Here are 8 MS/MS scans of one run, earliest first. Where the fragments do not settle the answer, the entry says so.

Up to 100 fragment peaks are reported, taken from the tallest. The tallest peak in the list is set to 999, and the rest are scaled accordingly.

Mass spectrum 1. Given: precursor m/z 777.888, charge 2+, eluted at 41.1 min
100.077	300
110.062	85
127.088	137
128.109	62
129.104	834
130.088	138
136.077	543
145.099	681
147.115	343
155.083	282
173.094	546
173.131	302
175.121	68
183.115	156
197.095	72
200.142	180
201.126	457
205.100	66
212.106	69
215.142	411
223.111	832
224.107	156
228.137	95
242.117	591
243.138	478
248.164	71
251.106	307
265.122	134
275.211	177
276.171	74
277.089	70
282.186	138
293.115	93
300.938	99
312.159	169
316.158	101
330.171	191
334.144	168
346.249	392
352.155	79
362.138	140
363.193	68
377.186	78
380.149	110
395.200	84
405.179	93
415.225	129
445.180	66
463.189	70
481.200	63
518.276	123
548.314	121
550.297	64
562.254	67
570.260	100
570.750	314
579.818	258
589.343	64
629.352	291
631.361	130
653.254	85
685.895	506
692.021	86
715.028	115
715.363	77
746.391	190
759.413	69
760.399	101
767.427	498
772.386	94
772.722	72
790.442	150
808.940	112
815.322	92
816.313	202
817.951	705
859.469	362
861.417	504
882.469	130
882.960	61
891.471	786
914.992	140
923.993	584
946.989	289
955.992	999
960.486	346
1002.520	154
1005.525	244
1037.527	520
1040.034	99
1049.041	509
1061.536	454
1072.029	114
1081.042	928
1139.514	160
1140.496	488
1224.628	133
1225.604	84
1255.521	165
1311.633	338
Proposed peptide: IESYTVDDLNQTR at M+1 [99%]
Molecular formula: C65H104N18O26; Protein match: Sodium:proton antiporter (KII88_07170, A0AB35G0U5)
Assigned peaks: imm Y (136.08), y1 (175.12), a2 (215.14), b2 (243.14), y2 (276.17), b3-H2O (312.16), b3 (330.17), y4 (518.28), y5 (631.36), y6 (746.39), y7 (861.42), y8 (960.49), y9 (1061.54), y11 (1311.63)

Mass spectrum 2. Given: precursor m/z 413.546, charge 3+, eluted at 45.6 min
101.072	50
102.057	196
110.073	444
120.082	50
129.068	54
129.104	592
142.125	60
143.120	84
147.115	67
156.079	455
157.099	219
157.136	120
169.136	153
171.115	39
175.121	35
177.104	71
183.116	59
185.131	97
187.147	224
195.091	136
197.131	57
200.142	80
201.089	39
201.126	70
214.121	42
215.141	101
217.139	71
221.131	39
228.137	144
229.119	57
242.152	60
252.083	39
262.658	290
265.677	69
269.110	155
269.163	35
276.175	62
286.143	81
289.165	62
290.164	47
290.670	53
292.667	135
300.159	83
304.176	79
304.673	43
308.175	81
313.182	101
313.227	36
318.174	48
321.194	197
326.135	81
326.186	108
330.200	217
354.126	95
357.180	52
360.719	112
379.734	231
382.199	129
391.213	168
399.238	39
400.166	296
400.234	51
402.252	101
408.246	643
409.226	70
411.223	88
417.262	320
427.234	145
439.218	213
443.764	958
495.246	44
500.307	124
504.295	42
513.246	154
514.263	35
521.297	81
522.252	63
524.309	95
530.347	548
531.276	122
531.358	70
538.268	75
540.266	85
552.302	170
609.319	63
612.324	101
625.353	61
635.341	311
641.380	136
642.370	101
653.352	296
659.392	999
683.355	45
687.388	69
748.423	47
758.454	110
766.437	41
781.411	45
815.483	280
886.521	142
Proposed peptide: DFHIVAETGIH [90%]
Molecular formula: C56H83N15O17
Assigned peaks: imm E (102.06), imm H (110.07), imm F (120.08), y1 (156.08), y4++ (214.12), y2 (269.16), y3-H2O (308.18), y3 (326.19), b3 (400.17), y4-H2O (409.23), y4 (427.23), b4-H2O (495.25), b4 (513.25), y5-H2O (538.27), b5 (612.32), b6 (683.36)

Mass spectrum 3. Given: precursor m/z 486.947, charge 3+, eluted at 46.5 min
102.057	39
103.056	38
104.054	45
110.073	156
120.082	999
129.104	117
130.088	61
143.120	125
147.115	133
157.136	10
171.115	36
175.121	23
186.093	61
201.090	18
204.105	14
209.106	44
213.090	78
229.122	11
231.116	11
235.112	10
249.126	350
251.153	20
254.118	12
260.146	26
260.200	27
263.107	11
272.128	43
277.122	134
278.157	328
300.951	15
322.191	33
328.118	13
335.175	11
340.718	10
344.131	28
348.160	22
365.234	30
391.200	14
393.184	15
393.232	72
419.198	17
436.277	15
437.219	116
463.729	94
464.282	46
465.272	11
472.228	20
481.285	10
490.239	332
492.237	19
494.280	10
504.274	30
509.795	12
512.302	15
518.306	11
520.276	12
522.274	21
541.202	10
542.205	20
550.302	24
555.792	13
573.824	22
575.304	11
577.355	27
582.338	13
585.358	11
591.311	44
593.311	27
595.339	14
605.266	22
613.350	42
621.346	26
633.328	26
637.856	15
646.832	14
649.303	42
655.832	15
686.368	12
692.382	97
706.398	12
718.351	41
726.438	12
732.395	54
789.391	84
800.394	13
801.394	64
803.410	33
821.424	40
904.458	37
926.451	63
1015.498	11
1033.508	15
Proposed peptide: RAGINTIVELTDR at M+1 [85%]; or none of these [15%]
Molecular formula: C61H108N20O21; Protein match: DNA-directed RNA polymerase subunit alpha (rpoA, A0AB35G077)
Assigned peaks: imm E (102.06), y1 (175.12), y3 (391.20), b5-H2O (494.28), y4 (504.27), b5 (512.30), y9-NH3++ (522.27), a6 (585.36), b6-H2O (595.34), b6 (613.35), y5 (633.33), b7 (726.44), y6 (732.40)

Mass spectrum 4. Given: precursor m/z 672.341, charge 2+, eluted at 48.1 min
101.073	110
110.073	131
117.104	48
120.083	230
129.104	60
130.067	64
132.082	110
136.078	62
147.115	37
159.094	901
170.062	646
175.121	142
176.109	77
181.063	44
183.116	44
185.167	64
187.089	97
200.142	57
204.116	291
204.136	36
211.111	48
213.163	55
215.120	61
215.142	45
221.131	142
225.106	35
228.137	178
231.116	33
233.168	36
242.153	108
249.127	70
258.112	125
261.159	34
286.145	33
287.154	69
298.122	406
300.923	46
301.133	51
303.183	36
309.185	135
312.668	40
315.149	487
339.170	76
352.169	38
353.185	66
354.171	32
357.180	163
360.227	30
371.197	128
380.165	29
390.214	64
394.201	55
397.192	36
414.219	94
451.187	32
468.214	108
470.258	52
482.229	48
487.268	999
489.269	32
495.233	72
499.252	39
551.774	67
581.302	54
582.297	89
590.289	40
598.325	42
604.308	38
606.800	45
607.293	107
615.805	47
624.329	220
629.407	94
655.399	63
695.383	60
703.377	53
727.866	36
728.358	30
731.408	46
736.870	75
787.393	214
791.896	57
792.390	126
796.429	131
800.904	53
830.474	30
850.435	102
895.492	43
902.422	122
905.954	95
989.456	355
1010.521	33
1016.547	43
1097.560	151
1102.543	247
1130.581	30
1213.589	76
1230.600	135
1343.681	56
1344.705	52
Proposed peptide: LQLSDYHPSQR [90%]
Molecular formula: C58H90N18O19
Assigned peaks: imm Q (101.07), imm H (110.07), imm Y (136.08), y1 (175.12), b2 (242.15), y2 (303.18), y5++ (312.67), y3 (390.21), y6++ (394.20), y4 (487.27), y8++ (495.23), y9++ (551.77), y10-H2O++ (606.80), y10++ (615.81), y5 (624.33), y6 (787.39), y7 (902.42), y8 (989.46), y9 (1102.54), y10 (1230.60), prec (1343.68)

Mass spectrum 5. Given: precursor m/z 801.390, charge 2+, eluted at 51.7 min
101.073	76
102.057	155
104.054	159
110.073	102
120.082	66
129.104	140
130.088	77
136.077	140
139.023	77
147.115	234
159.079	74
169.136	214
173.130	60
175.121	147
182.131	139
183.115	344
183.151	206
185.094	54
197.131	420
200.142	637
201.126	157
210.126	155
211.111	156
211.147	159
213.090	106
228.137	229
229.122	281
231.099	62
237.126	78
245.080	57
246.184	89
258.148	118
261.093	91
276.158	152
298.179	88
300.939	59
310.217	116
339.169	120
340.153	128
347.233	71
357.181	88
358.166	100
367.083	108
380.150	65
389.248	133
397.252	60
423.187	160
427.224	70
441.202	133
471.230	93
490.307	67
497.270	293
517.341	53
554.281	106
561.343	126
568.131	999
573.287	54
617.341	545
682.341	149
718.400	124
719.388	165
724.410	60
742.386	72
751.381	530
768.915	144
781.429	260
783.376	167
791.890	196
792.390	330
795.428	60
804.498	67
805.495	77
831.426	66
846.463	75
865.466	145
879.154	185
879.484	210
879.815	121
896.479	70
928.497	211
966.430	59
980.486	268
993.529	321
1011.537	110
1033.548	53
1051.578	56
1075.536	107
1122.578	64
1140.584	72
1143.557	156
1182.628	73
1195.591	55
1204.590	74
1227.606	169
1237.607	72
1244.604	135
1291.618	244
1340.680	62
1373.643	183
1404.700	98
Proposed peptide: QVETYDFTPMIEK at M+1 [99%]
Molecular formula: C72H109N15O24S
Assigned peaks: a1 (101.07), imm E (102.06), imm M (104.05), imm F (120.08), y1-H2O (129.10), y1-NH3 (130.09), imm Y (136.08), y1 (147.12), a2 (200.14), b2-H2O (210.13), b2-NH3 (211.11), b2 (228.14), y2-H2O (258.15), y2 (276.16), b3-H2O (339.17), b3-NH3 (340.15), b3 (357.18), int. TYD (380.15), y3 (389.25), b4-NH3 (441.20), int. PMIE (471.23), y5 (617.34), y6 (718.40), prec-H2O++ (791.89), prec-NH3++ (792.39), y7 (865.47), b8-H2O (966.43), y8 (980.49), y9 (1143.56), y10 (1244.60), y11 (1373.64)

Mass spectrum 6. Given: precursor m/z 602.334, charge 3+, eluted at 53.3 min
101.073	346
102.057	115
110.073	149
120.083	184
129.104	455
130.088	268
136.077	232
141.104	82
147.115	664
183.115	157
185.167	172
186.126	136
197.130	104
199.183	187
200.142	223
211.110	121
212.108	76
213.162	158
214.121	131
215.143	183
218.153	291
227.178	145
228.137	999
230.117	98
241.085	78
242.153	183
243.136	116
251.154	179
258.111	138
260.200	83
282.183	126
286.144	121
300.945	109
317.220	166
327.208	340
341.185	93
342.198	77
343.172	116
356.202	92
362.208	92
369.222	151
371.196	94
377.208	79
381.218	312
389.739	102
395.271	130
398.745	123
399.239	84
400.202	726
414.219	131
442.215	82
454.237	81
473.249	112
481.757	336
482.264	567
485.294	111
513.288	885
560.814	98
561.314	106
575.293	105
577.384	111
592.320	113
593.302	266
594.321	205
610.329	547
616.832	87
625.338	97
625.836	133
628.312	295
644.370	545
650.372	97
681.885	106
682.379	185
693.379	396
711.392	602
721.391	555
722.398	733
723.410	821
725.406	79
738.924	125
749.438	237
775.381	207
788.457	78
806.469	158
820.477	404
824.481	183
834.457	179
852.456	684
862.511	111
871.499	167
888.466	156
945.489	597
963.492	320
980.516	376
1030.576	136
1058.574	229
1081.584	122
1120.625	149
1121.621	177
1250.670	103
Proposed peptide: VYHLPTIQEIQTYAK at M+1 [99%]
Molecular formula: C84H130N20O24; Protein match: Nicotinate phosphoribosyltransferase (pncB, A0AB35G0M3)
Assigned peaks: imm Q (101.07), imm E (102.06), imm H (110.07), y1-H2O (129.10), y1-NH3 (130.09), imm Y (136.08), y1 (147.12), y2-H2O (200.14), y2 (218.15), b6++ (356.20), y6++ (362.21), int. IQE (371.20), y3 (381.22), b3 (400.20), int. YHL (414.22), y8-H2O++ (481.76), y4 (482.26), a4 (485.29), b4 (513.29), y5-NH3 (593.30), y5 (610.33), b6-H2O (693.38), b6 (711.39), y6 (723.41), b7-H2O (806.47), b7 (824.48), y7 (852.46), y8-NH3 (963.49), y8 (980.52), b9 (1081.58)

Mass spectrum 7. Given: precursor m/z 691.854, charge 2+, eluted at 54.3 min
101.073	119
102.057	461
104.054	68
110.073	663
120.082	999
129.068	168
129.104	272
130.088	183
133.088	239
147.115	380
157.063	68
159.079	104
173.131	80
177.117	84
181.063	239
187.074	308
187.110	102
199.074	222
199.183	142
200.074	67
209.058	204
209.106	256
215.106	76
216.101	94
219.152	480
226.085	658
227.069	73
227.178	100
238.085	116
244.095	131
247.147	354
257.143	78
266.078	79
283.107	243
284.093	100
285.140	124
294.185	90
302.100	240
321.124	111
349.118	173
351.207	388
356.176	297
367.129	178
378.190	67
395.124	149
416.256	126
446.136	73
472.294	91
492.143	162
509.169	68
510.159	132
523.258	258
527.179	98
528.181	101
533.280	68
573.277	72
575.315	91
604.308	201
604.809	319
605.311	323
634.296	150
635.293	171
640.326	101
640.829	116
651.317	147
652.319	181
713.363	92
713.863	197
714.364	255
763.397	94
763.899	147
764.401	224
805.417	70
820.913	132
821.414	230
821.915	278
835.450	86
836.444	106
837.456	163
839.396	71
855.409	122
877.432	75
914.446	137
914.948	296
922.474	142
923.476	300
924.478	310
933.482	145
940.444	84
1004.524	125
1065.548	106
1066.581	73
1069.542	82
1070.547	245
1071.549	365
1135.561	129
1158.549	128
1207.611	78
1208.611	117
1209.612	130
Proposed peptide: FVMAGAMVAEIDK at M+1 [80%]; or none of these [20%]
Assigned peaks: imm E (102.06), imm M (104.05), imm F (120.08), y1-H2O (129.10), y1-NH3 (130.09), y1 (147.12), a2 (219.15), b2 (247.15), b3 (378.19), y5 (575.32), y7 (805.42), y9 (933.48), y10 (1004.52), y11 (1135.56)

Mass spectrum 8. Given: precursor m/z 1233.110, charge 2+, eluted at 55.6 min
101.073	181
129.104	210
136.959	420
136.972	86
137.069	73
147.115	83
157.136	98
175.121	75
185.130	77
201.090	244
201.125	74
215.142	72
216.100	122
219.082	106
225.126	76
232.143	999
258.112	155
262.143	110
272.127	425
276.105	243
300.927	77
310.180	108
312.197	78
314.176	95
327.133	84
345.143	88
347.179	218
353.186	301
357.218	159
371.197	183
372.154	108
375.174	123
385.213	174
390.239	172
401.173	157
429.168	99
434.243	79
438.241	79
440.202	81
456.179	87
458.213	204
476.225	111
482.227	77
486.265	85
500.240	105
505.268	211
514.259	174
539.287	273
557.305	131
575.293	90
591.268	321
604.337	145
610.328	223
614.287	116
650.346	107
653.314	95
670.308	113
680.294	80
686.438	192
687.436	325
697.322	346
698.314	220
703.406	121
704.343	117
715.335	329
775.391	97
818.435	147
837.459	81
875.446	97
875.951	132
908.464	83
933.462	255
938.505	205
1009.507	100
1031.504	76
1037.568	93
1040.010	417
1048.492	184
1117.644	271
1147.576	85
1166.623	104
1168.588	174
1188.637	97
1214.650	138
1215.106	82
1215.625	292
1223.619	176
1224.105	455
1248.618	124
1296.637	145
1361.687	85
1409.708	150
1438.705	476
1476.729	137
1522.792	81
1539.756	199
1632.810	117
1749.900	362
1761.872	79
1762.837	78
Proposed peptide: ELQENTPITPFNFDDVVDKDK at M+1 [99%]
Molecular formula: C109H166N26O39
Assigned peaks: imm Q (101.07), y1-H2O (129.10), y1 (147.12), a2 (215.14), b2-H2O (225.13), y2 (262.14), int. TPI (312.20), int. DVV (314.18), int. ENT-H2O (327.13), int. ENT (345.14), b3-H2O (353.19), b3 (371.20), int. QEN (372.15), y3 (390.24), b4-H2O (482.23), b4 (500.24), y4 (505.27), y5 (604.34), b5 (614.29), b6-H2O (697.32), b6-NH3 (698.31), y6 (703.41), b6 (715.34), y7 (818.44), y15++ (875.45), y15++ iso1 (875.95), y8 (933.46), prec-NH3++ (1224.11), y12 (1438.71), y13 (1539.76), y15 (1749.90)

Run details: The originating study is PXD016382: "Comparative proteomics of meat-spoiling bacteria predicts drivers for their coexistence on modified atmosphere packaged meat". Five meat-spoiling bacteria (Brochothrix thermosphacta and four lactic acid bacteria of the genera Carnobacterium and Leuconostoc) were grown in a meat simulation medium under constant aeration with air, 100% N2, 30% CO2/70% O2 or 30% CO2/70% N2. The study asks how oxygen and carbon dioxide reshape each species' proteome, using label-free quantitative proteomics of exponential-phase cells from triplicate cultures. Conditions of this sample: material: bacterial cells; medium: meat simulation medium; time: exponential growth phase. The protease here was trypsin. MS2 spectra: HCD, acquired on Q Exactive HF-X.